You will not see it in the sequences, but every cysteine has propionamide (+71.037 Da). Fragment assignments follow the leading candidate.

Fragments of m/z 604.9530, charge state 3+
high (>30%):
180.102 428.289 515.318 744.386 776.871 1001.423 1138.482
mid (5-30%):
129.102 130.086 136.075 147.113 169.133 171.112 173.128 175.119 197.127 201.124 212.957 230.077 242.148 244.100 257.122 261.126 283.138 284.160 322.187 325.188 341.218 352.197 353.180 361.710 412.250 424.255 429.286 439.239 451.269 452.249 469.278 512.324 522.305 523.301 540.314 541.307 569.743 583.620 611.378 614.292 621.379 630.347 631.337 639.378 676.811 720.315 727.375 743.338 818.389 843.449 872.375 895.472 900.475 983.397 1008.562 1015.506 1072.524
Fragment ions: imm(Y) (136.08), y1 (175.12), b2-CH4SO (197.13), b2 (261.13), y2 (322.19), internal TLH (352.20), y8^2 (569.74), precursor-CH4SO^3 (583.62), b6-CH4SO (611.38), y4 (614.29), y10^2 (676.81), y5 (743.34), y12^2 (776.87), y6 (872.38), y7 (1001.42), y8 (1138.48)
Interpretation: LM(ox)LSTLHEEEYEFR, 0.99
Elemental formula: C80H121N19O27S
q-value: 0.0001
From protein: Unconventional myosin-VIIb (MYO7B, A0AAA9T0J5)
Order not shown by the fragments: L1-M2, L3-S4, T5-L6, Y11-E12

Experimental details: The sample derives from Bos taurus. The sample: strain: German Holstein; material: kidney cortex and medulla; medium: total mixed ration, 15% crude protein. Proteins were subjected to digestion with trypsin. The mass spectrometer used for acquisition was Q Exactive HF.